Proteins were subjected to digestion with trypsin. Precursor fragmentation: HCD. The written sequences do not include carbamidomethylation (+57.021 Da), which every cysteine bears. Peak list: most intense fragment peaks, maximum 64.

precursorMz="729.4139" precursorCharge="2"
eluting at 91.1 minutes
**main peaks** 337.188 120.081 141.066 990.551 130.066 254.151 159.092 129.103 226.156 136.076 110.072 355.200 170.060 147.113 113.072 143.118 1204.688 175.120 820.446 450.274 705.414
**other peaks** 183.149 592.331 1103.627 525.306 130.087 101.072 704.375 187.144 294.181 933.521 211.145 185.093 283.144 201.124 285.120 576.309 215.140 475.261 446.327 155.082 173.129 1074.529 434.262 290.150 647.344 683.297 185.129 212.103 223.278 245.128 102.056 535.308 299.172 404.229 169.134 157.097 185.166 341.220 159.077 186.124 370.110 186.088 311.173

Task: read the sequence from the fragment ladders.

The precursor at m/z 729.4139 with charge 2+ has a neutral mass of 1456.813 Da.

The y series goes from the C-terminus, and its starting value is water plus a proton (19.018):
y1 147.113: +128.095 = K
y? 434.262: +287.149 = maybe M + R; order not shown
y? 535.308: +101.046 = T
y? 592.331: +57.023 = G
y? 705.414: +113.083 = L/I
y? 820.446: +115.032 = D
y? 933.521: +113.075 = L/I
y? 990.551: +57.030 = G
y? 1103.627: +113.076 = L/I
y? 1204.688: +101.061 = T
The whole peptide (MH+) lies 253.13 above the last y ion, matching residues not identified by this step

In the b series, reading runs from the N-terminus and begins at a proton (1.007):
b1 141.066: +140.059 = P with the terminal +43.01
b2 254.151: +113.085 = L/I
b3 355.200: +101.049 = T
b5 525.306: +170.106 = maybe A + V, or G + L/I; order not shown

Partial sequence: [+43.0058]-PLTLGLDLGT(287.149 Da)K. L is written for L/I.

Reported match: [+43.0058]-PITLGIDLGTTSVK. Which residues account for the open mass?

287.149: TSV, 287.148 by calculation
The whole peptide comes to 1456.814 Da, against 1456.813 measured.

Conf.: high, 99%
Fragment ions: a1 (113.07), y1-H2O (129.10), y1-NH3 (130.09), b1 (141.07), y1 (147.11), int GT (159.08), int IT-CO (187.14), int IT (215.14), a2 (226.16), b2 (254.15), b3-H2O (337.19), b3 (355.20), y4 (434.26), b4-H2O (450.27), b5 (525.31), y5 (535.31), y6 (592.33), y7 (705.41), y8 (820.45), y9 (933.52), y10 (990.55), y11 (1103.63), y12 (1204.69)